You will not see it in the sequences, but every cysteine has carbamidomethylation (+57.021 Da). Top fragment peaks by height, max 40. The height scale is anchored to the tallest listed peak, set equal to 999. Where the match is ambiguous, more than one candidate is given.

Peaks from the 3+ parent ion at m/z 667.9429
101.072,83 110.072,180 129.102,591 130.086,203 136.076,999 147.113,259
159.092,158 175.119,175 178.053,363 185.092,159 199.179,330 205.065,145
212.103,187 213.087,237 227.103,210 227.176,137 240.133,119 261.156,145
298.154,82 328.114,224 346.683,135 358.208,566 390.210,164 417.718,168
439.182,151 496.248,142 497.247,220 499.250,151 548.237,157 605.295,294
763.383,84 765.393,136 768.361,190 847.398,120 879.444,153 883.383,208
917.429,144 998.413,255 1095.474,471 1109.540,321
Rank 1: M[Oxidation]GTPDPEYPDDYSQGGTR, probable
Chemical formula: C83H120N22O34S
Monoisotopic mass: 2000.8058 Da
Precursor mass error: +0.5 ppm
Bonds covered: 8 of 17
Order taken from the database: M1-G2, T3-Y8, S13-Q14, G15-T17
Peak identities:
imm(Q): 101.072
imm(Y): 136.076
y1: 175.119
b2: 205.065
int PDD: 328.114
y4: 390.210
int PDPE: 439.182
y10(2+): 548.237
y6: 605.295
y7: 768.361
y8: 883.383
y9: 998.413
y10: 1095.474

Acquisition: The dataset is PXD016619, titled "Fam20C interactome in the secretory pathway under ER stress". The sample was prepared from Homo sapiens. Experimental condition: strain: HepG2; material: cells; genotype: FLAG-tagged Fam20C overexpression; extract: anti-FLAG immunoprecipitation, in-gel digest. For digestion, trypsin was used. Measured on Q Exactive (HCD).